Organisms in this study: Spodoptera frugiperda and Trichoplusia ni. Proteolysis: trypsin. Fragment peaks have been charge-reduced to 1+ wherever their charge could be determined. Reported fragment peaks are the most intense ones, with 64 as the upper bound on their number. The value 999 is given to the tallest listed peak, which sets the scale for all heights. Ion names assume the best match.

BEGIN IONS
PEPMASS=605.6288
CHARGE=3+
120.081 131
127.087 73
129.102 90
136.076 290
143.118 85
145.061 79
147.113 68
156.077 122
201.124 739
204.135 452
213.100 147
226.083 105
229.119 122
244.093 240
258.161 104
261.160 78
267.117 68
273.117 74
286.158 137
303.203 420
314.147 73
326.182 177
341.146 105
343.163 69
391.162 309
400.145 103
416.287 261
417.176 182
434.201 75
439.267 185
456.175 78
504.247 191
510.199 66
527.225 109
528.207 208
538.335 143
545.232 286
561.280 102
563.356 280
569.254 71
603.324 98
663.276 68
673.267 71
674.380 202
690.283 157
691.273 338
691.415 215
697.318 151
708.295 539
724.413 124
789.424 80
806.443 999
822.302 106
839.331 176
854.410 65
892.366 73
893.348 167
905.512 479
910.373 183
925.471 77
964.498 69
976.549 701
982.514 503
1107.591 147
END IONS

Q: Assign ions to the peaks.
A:
120.081 imm F
129.102 y1-H2O+
136.076 imm Y
145.061 b2+
147.113 y1+
204.135 y2+
244.093 DQ internal
261.160 FL internal
303.203 y3+
314.147 NAQ internal
343.163 VDQ internal
391.162 DQF internal
400.145 b5-NH3+
416.287 y4+
417.176 b5+
504.247 DQFL internal
527.225 b6-H2O+
528.207 b6-NH3+
545.232 b6+
563.356 y5+
690.283 b7-H2O+
691.273 b7-NH3+
691.415 y6+
708.295 b7+
806.443 y7+
822.302 b8-NH3+
839.331 b8+
892.366 b9-H2O+
893.348 b9-NH3+
905.512 y8+
910.373 b9+
976.549 y9+
1107.591 y10+

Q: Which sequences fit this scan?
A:
  SGSNAQYMAVDQFLVGK (confidence 99%)

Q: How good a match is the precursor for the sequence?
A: Theoretical m/z 605.6296; mass error -1.3 ppm.

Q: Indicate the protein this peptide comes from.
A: Uncharacterized protein LOC113492085 (LOC113492085, A0A7E5VA75, Trichoplusia ni), residues 103 to 119.